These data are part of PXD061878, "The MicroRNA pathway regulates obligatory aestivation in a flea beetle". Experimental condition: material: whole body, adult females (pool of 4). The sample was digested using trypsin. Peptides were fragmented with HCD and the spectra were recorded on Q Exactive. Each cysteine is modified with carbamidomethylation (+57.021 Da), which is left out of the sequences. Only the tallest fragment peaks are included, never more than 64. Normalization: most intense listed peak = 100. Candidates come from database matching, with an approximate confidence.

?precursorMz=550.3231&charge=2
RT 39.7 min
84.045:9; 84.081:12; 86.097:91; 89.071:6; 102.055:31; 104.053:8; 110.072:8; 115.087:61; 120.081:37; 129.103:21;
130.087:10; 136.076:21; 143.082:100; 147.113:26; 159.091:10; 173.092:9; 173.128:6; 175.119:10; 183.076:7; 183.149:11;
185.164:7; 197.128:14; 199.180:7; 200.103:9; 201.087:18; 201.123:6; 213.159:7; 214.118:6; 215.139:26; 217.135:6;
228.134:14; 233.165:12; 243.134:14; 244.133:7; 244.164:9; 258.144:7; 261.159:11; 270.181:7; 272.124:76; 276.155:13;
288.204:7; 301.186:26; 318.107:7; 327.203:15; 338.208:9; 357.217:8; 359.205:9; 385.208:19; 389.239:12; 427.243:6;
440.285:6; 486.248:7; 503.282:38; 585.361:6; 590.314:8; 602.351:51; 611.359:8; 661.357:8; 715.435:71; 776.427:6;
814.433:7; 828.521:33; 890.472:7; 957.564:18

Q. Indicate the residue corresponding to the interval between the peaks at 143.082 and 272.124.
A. Subtraction gives 129.042, which matches the residue mass of glutamate (E) (129.043).

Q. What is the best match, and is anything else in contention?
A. AAEILVNLEK (confident, 99%)

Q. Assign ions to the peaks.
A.
- 84.05: immonium E-18
- 84.08: immonium K-17
- 86.10: immonium L/I
- 102.06: immonium E
- 115.09: a2
- 129.10: y1-18
- 130.09: y1-17
- 143.08: b2
- 147.11: y1
- 173.09: int. AE-28
- 183.08: int. AE-18
- 185.16: int. LV-28
- 201.09: int. AE
- 213.16: int. LV
- 214.12: int. VN
- 215.14: int. EI-28
- 228.13: int. NL
- 243.13: int. EI
- 244.13: a3
- 258.14: y2-18
- 272.12: b3
- 276.16: y2
- 327.20: int. LVN
- 385.21: b4
- 389.24: y3
- 440.29: int. ILVN
- 503.28: y4
- 602.35: y5
- 715.44: y6
- 828.52: y7
- 957.56: y8

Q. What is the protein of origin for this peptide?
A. Pre-mRNA-processing factor 39 (PSYICH_LOCUS14912, A0A9P0D548), residues 921 to 930.